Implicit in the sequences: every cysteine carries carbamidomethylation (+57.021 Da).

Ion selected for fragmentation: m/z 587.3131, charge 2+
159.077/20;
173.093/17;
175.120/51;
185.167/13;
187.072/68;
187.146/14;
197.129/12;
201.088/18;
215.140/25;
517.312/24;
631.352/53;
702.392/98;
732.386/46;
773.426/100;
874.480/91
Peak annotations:
y1	175.120
y5	517.312
y6	631.352
y7	702.392
y8	773.426
y9	874.480
b2	187.072
a2	159.077
int(TA)	173.093
int(LT-CO)	187.146
int(LT-H2O)	197.129
int(LT)	215.140
Sequence: GELTAANATVAR 99%
Modifications: none
Share of listed intensity explained: 88%

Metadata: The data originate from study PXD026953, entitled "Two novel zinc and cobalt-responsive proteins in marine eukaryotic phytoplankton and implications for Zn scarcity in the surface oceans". Enzyme used for proteolysis: trypsin. Spectrometer: Q Exactive.